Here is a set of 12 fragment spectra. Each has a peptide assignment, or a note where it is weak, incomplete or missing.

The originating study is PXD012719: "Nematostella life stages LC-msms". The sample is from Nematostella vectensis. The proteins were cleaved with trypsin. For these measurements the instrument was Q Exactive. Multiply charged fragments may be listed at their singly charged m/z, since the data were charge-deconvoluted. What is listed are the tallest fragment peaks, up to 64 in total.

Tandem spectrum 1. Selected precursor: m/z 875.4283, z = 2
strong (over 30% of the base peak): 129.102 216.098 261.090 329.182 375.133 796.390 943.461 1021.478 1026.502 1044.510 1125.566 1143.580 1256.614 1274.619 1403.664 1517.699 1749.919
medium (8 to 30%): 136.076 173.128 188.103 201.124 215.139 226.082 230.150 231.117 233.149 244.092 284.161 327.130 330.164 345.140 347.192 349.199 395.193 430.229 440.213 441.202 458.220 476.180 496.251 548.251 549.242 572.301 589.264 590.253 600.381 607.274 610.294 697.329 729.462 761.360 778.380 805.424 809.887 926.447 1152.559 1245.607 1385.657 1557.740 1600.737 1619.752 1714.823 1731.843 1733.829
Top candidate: TKHENSVFTVMENTL - 99%
Error: +1.0 ppm
Precursor neutral mass: 1748.842 Da
Fragment matches:
* 173.128 = int. TV-CO
* 188.103 = int. NT-CO
* 201.124 = int. TV
* 215.139 = y2-H2O
* 216.098 = int. NT
* 226.082 = int. EN-H2O
* 230.150 = b2
* 231.117 = int. VM
* 233.149 = y2
* 244.092 = int. EN
* 261.090 = int. ME
* 327.130 = int. ENT-H2O
* 329.182 = y3-H2O
* 330.164 = y3-NH3
* 345.140 = int. ENT
* 347.192 = y3
* 349.199 = b3-H2O
* 375.133 = int. MEN
* 458.220 = y4-H2O
* 476.180 = int. MENT
* 496.251 = b4
* 589.264 = y5-H2O
* 590.253 = y5-NH3
* 607.274 = y5
* 610.294 = b5
* 697.329 = b6
* 778.380 = b7-H2O
* 796.390 = b7
* 809.887 = b14++
* 926.447 = b8-NH3
* 943.461 = b8
* 1026.502 = b9-H2O
* 1044.510 = b9
* 1125.566 = b10-H2O
* 1143.580 = b10
* 1256.614 = b11-H2O
* 1274.619 = b11
* 1385.657 = b12-H2O
* 1403.664 = b12
* 1517.699 = b13
* 1600.737 = b14-H2O

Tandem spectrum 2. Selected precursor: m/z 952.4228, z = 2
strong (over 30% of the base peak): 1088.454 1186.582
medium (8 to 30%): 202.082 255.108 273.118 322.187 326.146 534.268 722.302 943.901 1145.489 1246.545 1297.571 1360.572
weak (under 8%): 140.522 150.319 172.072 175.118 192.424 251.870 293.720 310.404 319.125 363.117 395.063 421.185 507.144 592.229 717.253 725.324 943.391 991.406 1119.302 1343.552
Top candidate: GNTASLNTGPPGDHTTGSGY - 90%
Error: -1.8 ppm
Precursor neutral mass: 1902.831 Da
Fragment matches:
* 172.072 = b2
* 202.082 = int. GSG
* 255.108 = b3-H2O
* 273.118 = b3
* 326.146 = b4-H2O
* 722.302 = y7
* 943.901 = prec-NH3++
* 991.406 = y10
* 1088.454 = y11
* 1145.489 = y12
* 1246.545 = y13
* 1343.552 = y14-NH3
* 1360.572 = y14

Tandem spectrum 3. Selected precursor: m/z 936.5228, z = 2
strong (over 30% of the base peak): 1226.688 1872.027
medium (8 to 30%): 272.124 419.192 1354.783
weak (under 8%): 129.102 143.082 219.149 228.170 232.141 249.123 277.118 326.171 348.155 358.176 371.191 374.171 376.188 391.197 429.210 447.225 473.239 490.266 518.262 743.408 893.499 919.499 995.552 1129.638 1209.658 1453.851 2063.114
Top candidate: AAEFVKPPIQIFGIEGR - 99%
Error: +0.3 ppm
Precursor neutral mass: 1871.031 Da
Fragment matches:
* 143.082 = b2
* 228.170 = int. VK
* 232.141 = y2
* 249.123 = int. EF-CO
* 272.124 = b3
* 277.118 = int. EF
* 348.155 = int. AEF
* 358.176 = int. EFV-H2O
* 376.188 = int. EFV
* 391.197 = a4
* 419.192 = b4
* 447.225 = int. AEFV
* 490.266 = a5
* 518.262 = b5
* 743.408 = b7
* 919.499 = y8
* 1129.638 = y10
* 1209.658 = y11-NH3
* 1226.688 = y11
* 1354.783 = y12
* 1453.851 = y13
* 1872.027 = prec

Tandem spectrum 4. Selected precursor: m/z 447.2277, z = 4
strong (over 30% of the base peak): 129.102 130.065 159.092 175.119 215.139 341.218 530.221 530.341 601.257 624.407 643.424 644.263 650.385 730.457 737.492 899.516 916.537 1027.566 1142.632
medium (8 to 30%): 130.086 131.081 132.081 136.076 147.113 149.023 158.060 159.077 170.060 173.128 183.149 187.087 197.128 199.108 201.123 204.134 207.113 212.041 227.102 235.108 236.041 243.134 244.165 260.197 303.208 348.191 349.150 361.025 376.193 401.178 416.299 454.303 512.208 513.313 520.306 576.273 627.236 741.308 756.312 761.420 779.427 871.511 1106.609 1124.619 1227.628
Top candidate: [Carbamyl]-AEREDPEWSLNIKR - 85%
Error: +0.6 ppm
Precursor neutral mass: 1784.882 Da
Fragment matches:
* 159.092 = imm(W)
* 175.119 = y1
* 341.218 = int. LNI
* 401.178 = int. RED
* 416.299 = y3
* 512.208 = b4-NH3
* 513.313 = y4-NH3
* 530.221 = int. ERED
* 530.341 = y4
* 627.236 = b5-NH3
* 643.424 = y5
* 644.263 = b5
* 730.457 = y6
* 899.516 = y7-NH3
* 916.537 = y7
* 1027.566 = y8-H2O
* 1124.619 = y9-H2O
* 1142.632 = y9

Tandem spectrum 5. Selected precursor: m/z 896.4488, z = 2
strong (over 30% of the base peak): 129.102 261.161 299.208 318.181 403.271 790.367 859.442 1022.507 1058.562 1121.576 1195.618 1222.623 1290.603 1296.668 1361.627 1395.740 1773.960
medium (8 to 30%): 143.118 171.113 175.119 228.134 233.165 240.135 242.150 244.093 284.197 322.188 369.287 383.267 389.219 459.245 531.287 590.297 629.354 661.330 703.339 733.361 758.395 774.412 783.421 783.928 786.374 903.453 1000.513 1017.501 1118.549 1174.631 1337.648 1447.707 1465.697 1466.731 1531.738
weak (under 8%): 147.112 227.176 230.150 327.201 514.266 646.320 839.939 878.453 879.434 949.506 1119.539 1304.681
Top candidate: IGGVQDTVYTEGLHFR - 90%
Error: -6.7 ppm
Precursor neutral mass: 1790.883 Da
Fragment matches:
* 143.118 = a2
* 171.113 = b2
* 175.119 = y1
* 228.134 = b3
* 299.208 = a4
* 322.188 = y2
* 327.201 = b4
* 459.245 = y3
* 629.354 = y5
* 733.361 = y12++
* 758.395 = y6
* 859.442 = y7
* 1022.507 = y8
* 1121.576 = y9
* 1222.623 = y10
* 1337.648 = y11
* 1447.707 = y12-H2O
* 1465.697 = y12
Probably mixed in: LFGIAGDTNISGDQQQK, charge 2, m/z 896.45; its peaks: y1 147.112, b2 261.161, b3 318.181, y4 531.287, y5 646.320, y6 703.339, y7 790.367, y8 903.453, y9 1017.501, y10 1118.549, y13 1361.627, y15 1531.738

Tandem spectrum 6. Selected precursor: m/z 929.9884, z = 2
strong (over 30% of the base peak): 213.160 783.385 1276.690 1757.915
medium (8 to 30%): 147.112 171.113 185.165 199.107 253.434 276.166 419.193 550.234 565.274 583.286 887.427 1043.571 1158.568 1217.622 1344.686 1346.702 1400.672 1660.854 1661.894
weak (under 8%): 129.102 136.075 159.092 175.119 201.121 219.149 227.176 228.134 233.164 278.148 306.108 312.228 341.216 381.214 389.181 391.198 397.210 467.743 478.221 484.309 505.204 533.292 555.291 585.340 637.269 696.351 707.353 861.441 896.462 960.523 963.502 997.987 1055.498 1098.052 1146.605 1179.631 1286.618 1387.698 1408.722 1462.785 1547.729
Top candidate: IVVFNQDFISYGETVK - 90%
Error: +5.9 ppm
Precursor neutral mass: 1857.962 Da
Fragment matches:
* 129.102 = y1-H2O
* 136.075 = imm(Y)
* 147.112 = y1
* 185.165 = a2
* 213.160 = b2
* 312.228 = b3
* 505.204 = int. FNQD
* 533.292 = y5
* 696.351 = y6
* 783.385 = y7
* 896.462 = y8
* 963.502 = b8
* 1158.568 = y10
* 1286.618 = y11
* 1400.672 = y12
* 1547.729 = y13

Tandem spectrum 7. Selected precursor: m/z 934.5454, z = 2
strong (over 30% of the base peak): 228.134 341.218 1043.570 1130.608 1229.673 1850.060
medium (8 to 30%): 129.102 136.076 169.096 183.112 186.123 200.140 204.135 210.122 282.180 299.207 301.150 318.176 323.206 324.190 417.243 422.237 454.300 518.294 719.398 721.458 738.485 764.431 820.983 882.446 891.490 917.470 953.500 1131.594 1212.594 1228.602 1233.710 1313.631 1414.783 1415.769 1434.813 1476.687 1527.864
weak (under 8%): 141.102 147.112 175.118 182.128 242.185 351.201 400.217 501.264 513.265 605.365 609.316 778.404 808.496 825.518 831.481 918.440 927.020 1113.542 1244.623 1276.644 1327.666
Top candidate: QVIIK[Carbamidomethyl]VSPDLTVTVNGK - 90%
Error: -0.9 ppm
Precursor neutral mass: 1867.076 Da
Fragment matches:
* 129.102 = y1-H2O
* 147.112 = y1
* 186.123 = y2-H2O
* 200.140 = a2
* 204.135 = y2
* 210.122 = b2-H2O
* 228.134 = b2
* 299.207 = int. IK[Carbamidomethyl]
* 301.150 = y3-NH3
* 318.176 = y3
* 323.206 = b3-H2O
* 324.190 = b3-NH3
* 341.218 = b3
* 400.217 = y4-NH3
* 417.243 = y4
* 454.300 = b4
* 501.264 = y5-NH3
* 518.294 = y5
* 721.458 = b6-NH3
* 738.485 = b6
* 764.431 = y14++
* 808.496 = b7-NH3
* 820.983 = y15++
* 825.518 = b7
* 831.481 = y8
* 1043.570 = y10
* 1130.608 = y11
* 1229.673 = y12
* 1233.710 = b11-H2O
* 1414.783 = y13
* 1434.813 = b13-NH3
* 1527.864 = y14

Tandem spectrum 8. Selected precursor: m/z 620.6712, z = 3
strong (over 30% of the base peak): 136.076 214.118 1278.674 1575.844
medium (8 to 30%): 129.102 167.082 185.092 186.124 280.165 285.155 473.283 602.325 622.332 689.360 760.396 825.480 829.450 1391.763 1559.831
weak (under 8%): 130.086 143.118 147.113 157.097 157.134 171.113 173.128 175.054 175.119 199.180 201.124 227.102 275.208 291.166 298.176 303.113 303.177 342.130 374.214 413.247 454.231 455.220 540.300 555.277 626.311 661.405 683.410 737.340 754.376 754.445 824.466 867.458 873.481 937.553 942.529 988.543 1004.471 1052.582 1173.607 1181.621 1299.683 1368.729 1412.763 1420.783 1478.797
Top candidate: [Carbamyl]-GLAPSLPEDLYC[Carbamidomethyl]LIKK - 85%
Error: +3.0 ppm
Precursor neutral mass: 1858.992 Da
Fragment matches:
* 129.102 = y1-H2O
* 130.086 = y1-NH3
* 136.076 = imm(Y)
* 147.113 = y1
* 157.097 = int. PS-CO
* 167.082 = int. PS-H2O
* 173.128 = int. SL-CO
* 185.092 = int. PS
* 186.124 = a2
* 201.124 = int. SL
* 214.118 = b2
* 227.102 = int. PE
* 275.208 = y2
* 280.165 = int. PSL-H2O
* 285.155 = b3
* 298.176 = int. PSL
* 342.130 = int. PED
* 661.405 = y5
* 824.466 = y6
* 937.553 = y7
* 1052.582 = y8
* 1181.621 = y9
* 1278.674 = y10
* 1391.763 = y11
* 1478.797 = y12
* 1575.844 = y13

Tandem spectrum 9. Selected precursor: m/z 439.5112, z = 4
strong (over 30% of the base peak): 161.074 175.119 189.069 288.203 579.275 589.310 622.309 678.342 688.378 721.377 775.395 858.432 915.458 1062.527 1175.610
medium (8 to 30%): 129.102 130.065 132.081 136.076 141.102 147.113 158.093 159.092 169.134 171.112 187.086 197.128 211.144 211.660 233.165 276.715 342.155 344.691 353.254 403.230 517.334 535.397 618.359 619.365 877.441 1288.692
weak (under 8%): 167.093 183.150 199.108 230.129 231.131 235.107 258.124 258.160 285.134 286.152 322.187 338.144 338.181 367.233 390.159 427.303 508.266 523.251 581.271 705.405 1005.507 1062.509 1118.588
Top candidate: KKLPLIFH[Carbamidomethyl]VNWFR - 55%; else KK[Carbamidomethyl]LPLIFHVNWFR - 15%
The doubt is over which residue is modified.
Precursor neutral mass: 1754.016 Da
Fragment matches (top candidate):
* 129.102 = b2++
* 158.093 = y1-NH3
* 159.092 = imm(W)
* 175.119 = y1
* 322.187 = y2
* 353.254 = b3-NH3
* 508.266 = y3
* 523.251 = y7-NH3++
* 622.309 = y4
* 721.377 = y5
* 915.458 = y6
* 1062.527 = y7
* 1175.610 = y8
* 1288.692 = y9

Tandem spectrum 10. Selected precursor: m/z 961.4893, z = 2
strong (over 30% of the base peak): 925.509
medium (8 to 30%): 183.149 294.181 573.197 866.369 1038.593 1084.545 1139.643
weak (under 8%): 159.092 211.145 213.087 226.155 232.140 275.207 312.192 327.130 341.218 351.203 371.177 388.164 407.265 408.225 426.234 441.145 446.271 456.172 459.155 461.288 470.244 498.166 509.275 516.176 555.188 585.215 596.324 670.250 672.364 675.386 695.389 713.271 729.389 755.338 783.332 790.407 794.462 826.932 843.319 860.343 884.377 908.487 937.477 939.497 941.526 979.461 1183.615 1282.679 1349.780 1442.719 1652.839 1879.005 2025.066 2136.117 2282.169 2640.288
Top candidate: C[Pyro-carbamidomethyl]VDTGGPITIPVGPETLGR - 70%
Precursor neutral mass: 1920.964 Da
Fragment matches:
* 183.149 = int. PI-CO
* 211.145 = int. PI
* 232.140 = y2
* 294.181 = int. PIT-H2O
* 312.192 = int. PIT
* 351.203 = int. PVGP
* 441.145 = b4-H2O
* 446.271 = y4
* 459.155 = b4
* 498.166 = b5-H2O
* 516.176 = b5
* 555.188 = b6-H2O
* 573.197 = b6
* 670.250 = b7
* 672.364 = y6
* 675.386 = y13++
* 695.389 = y14-NH3++
* 729.389 = y7
* 755.338 = a8
* 783.332 = b8
* 866.369 = b9-H2O
* 884.377 = b9
* 908.487 = y9-NH3
* 925.509 = y9
* 979.461 = b10-H2O
* 1038.593 = y10
* 1139.643 = y11
* 1349.780 = y13

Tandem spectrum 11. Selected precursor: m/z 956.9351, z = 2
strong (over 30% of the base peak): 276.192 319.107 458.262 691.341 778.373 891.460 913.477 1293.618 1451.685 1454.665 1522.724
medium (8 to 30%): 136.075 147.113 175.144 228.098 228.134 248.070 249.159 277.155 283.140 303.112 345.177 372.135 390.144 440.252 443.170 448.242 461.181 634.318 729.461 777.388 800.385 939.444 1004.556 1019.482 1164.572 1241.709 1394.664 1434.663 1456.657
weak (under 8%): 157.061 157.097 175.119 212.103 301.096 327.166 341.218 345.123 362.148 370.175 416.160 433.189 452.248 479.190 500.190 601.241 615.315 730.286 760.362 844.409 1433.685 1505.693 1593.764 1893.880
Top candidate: YIMASNDVGQLELC[Carbamidomethyl]DGK - 60%
Precursor neutral mass: 1911.856 Da
Fragment matches:
* 136.075 = imm(Y)
* 147.113 = y1
* 249.159 = a2
* 277.155 = b2
* 461.181 = y4-H2O
* 479.190 = y4
* 1019.482 = y9
* 1434.663 = y13
* 1505.693 = y14

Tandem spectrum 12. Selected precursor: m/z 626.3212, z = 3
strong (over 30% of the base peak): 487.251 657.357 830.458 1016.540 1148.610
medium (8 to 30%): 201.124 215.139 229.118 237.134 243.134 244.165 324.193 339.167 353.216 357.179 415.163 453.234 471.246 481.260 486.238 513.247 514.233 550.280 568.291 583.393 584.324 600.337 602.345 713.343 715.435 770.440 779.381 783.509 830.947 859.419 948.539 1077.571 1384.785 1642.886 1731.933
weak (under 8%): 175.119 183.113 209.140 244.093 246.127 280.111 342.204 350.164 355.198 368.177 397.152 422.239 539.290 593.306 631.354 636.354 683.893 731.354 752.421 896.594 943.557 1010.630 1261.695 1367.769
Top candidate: HVMLSYQWDIQDLVK picked at isotope +2 - 99%
Precursor neutral mass: 1875.942 Da (M+2 peak)
Fragment matches:
* 209.140 = a2
* 237.134 = b2
* 350.164 = b3-H2O
* 357.179 = b6-H2O++
* 368.177 = b3
* 481.260 = b4
* 550.280 = b5-H2O
* 568.291 = b5
* 602.345 = y5
* 713.343 = b6-H2O
* 715.435 = y6
* 731.354 = b6
* 830.458 = y7
* 859.419 = b7
* 1016.540 = y8